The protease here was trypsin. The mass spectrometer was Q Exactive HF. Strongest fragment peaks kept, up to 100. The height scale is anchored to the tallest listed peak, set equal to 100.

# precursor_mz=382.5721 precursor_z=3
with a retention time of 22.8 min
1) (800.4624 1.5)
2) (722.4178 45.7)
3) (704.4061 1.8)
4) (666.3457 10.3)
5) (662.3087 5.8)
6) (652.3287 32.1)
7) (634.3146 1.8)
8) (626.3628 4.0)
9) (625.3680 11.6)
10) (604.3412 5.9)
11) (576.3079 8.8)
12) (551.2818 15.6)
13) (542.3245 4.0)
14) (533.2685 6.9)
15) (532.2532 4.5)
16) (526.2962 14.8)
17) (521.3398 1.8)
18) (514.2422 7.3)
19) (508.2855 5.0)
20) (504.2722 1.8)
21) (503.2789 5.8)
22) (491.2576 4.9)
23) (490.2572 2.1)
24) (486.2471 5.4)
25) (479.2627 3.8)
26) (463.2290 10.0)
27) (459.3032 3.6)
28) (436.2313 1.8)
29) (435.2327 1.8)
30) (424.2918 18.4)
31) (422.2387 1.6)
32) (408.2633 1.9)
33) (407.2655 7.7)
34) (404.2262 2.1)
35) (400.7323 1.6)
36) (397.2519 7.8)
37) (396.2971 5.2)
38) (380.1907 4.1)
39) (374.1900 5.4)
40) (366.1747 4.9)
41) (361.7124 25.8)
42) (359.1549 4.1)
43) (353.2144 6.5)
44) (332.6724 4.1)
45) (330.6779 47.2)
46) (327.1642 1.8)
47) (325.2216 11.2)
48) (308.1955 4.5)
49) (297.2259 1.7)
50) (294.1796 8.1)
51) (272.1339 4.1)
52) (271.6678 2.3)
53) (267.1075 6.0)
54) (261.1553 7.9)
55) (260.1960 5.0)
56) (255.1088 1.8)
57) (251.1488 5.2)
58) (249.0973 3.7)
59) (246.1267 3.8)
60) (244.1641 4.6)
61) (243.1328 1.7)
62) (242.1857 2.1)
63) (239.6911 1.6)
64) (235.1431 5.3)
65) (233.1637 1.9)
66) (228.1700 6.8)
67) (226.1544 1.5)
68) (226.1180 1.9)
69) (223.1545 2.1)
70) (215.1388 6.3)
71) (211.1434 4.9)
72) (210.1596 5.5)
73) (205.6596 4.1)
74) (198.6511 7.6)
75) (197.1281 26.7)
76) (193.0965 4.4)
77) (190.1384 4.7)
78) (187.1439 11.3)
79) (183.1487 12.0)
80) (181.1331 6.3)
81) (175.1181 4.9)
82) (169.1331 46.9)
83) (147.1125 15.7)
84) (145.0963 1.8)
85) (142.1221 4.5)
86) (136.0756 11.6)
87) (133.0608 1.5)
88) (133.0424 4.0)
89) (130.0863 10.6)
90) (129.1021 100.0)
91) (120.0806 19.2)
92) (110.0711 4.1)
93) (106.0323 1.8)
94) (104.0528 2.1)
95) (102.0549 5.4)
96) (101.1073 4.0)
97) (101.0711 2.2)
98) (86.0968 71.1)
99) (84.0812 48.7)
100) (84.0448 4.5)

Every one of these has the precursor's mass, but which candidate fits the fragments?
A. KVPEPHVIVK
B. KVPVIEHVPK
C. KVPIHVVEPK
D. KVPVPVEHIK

D, peptide KVPVPVEHIK. Matched b and y ions per candidate: 3 for A, 7 for B, 4 for C and 11 for D.

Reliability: confident
Ion assignments: 84.0448 imm(E-H2O) | 84.0812 imm(K-NH3) | 86.0968 imm(L/I) | 101.1073 a1 | 102.0549 imm(E) | 110.0711 imm(H) | 129.1021 y1-H2O | 130.0863 y1-NH3 | 147.1125 y1 | 210.1596 b2-H2O | 211.1434 b2-NH3 | 228.1700 b2 | 242.1857 y2-H2O | 260.1960 y2 | 294.1796 PVP internal | 297.2259 a3 | 308.1955 b3-NH3 | 325.2216 b3 | 361.7124 y6²⁺ | 366.1747 VEH internal | 380.1907 EHI internal | 396.2971 a4 | 397.2519 y3 | 407.2655 b4-NH3 | 424.2918 b4 | 463.2290 PVEH internal | 479.2627 VEHI internal | 508.2855 y4-H2O | 521.3398 b5 | 526.2962 y4 | 625.3680 y5 | 704.4061 y6-H2O | 722.4178 y6